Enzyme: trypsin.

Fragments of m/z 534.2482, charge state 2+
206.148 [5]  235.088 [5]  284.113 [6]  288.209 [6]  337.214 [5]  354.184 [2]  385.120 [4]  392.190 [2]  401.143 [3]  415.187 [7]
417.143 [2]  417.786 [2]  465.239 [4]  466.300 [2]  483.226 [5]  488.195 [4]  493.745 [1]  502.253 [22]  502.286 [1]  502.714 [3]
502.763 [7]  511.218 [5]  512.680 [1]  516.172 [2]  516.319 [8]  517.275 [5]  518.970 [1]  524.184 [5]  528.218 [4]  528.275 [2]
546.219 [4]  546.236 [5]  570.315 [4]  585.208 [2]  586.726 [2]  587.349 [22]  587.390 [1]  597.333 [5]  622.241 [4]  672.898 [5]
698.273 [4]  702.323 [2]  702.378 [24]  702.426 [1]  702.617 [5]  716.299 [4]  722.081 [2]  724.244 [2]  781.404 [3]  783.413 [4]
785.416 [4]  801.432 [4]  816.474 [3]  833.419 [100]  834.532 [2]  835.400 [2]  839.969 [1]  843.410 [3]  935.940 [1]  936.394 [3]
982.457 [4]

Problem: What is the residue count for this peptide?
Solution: It contains 9 residues.

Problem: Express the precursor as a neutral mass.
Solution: The value is 1066.482 Da, the product of (m/z − 1.00728) and 2.

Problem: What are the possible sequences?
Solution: SM[Oxidation]MDALDIR [very likely, 95%]

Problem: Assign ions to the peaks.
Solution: [(417.143, "b4-CH4SO"), (516.319, "y4"), (570.315, "y5-NH3"), (587.349, "y5"), (702.378, "y6"), (833.419, "y7")]

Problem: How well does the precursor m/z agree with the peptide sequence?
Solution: We calculate m/z 534.2466, so the error is +2.9 ppm.

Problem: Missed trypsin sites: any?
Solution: Count: 0.

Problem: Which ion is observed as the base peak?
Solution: Ion: y7. m/z: 833.419. Corresponds to the last 7 residues (MDALDIR), charge 1+.